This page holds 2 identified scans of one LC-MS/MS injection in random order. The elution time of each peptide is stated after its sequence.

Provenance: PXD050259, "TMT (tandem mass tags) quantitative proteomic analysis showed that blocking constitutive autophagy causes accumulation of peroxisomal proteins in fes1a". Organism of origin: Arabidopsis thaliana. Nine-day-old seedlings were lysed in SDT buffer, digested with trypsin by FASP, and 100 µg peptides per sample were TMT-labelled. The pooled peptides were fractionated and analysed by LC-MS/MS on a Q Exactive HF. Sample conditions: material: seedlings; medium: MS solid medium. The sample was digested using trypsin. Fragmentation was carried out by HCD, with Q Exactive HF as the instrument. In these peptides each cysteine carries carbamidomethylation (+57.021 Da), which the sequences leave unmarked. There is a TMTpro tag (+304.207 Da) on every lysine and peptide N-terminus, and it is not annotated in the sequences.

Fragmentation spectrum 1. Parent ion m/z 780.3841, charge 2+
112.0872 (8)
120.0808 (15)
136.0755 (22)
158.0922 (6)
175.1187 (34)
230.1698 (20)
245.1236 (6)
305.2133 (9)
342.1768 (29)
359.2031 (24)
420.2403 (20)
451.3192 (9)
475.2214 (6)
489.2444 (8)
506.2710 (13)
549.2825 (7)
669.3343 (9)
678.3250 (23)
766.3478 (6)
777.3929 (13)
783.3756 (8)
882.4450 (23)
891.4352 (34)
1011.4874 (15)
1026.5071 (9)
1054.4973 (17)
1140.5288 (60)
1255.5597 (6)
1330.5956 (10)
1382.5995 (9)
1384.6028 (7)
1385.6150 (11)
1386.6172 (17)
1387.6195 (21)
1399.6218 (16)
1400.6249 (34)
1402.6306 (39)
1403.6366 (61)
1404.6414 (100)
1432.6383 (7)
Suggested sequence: DEEVNYFPSR
Assignment confidence: 0.99
Marked peaks: 1140.5288 -> y9, 891.4352 -> b5, 175.1187 -> y1, 342.1768 -> y3-NH3, 359.2031 -> y3, 678.3250 -> b3, 882.4450 -> y7, 136.0755 -> immonium Y, 420.2403 -> b1, 1054.4973 -> b6, 120.0808 -> immonium F, 1011.4874 -> y8, 777.3929 -> b4, 506.2710 -> y4, 305.2133 -> intact tag, 1026.5071 -> a6, 669.3343 -> y5, 489.2444 -> y4-NH3, 112.0872 -> immonium R-NH3, 783.3756 -> y6, 549.2825 -> b2, 245.1236 -> y2-NH3, 158.0922 -> y1-NH3, 766.3478 -> y6-NH3
Recorded at 51.8 min

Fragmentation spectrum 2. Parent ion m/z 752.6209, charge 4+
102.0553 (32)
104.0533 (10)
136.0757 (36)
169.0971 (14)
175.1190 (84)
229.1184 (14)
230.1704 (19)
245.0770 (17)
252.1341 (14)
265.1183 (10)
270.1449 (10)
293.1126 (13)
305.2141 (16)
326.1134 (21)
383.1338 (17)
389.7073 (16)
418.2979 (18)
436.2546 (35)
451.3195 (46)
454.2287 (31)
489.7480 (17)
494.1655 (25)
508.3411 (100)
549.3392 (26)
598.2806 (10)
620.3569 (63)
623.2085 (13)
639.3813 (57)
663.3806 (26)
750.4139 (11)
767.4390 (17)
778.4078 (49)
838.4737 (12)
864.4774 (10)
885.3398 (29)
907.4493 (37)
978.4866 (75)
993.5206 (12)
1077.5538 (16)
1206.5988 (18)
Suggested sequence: MLNDEAVEYEDGTPATEAQMGK
Assignment confidence: 0.99
Marked peaks: 508.3411 -> y2, 978.4866 -> b6, 639.3813 -> y3, 778.4078 -> b4, 451.3195 -> y1, 907.4493 -> b5, 136.0757 -> immonium Y, 436.2546 -> b1, 102.0553 -> immonium E, 663.3806 -> b3, 549.3392 -> b2, 1206.5988 -> b8, 767.4390 -> y4, 245.0770 -> DE internal, 305.2141 -> intact tag, 1077.5538 -> b7, 252.1341 -> TPA-H2O internal, 229.1184 -> VE internal, 169.0971 -> PA internal, 293.1126 -> EY internal, 838.4737 -> y5, 750.4139 -> y4-NH3, 598.2806 -> PATEAQ internal, 270.1449 -> TPA internal, 265.1183 -> EY-CO internal, 104.0533 -> immonium M
Recorded at 69.0 min